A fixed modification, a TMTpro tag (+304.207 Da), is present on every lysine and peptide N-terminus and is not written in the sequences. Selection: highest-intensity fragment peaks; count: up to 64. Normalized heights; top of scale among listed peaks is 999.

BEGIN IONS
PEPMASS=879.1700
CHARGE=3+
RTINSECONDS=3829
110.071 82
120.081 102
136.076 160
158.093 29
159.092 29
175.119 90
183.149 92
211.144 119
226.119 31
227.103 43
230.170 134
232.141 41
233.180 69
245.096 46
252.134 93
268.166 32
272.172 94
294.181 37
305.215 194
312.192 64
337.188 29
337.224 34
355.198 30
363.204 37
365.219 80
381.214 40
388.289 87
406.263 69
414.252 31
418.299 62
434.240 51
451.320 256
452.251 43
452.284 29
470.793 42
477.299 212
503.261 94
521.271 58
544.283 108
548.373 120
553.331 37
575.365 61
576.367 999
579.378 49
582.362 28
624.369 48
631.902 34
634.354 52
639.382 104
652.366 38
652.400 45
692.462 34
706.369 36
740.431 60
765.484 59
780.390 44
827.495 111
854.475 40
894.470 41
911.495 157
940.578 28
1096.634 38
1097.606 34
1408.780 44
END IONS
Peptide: TAVPPGLSSLPLTSVGNTGMK [almost certain, 99%]
Formula: C104[13C]14H201N25[15N]4O35S
Monoisotopic mass: 2634.4912 Da
Precursor mass error: -1.1 ppm
Intensity explained: 58%
Backbone bonds with an ion: 12 of 20
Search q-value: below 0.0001
Order not shown by the fragments: P4-G6, S8-L10, P11-V15
Peak annotations: {"576.367": "b(3)", "451.320": "y(1)", "477.299": "b(2)", "305.215": "intact tag", "911.495": "y(6)", "548.373": "a(3)", "211.144": "int. LP", "827.495": "b(6)", "639.382": "y(3)", "252.134": "int. PPG", "183.149": "int. LP-CO", "365.219": "int. AVPP", "406.263": "b(1)", "312.192": "int. PLT", "740.431": "y(4)", "1408.780": "y(11)", "452.251": "int. PPGLS", "894.470": "y(6)-NH3", "854.475": "y(5)", "1096.634": "b(9)-H2O", "294.181": "int. VPP", "268.166": "int. AVP", "355.198": "int. PGLS", "940.578": "b(7)", "582.362": "y(2)"}

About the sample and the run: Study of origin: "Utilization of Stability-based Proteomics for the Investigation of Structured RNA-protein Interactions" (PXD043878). Taxonomy: Homo sapiens. Proteins were digested with trypsin. Data were collected with HCD fragmentation on Orbitrap Exploris 480.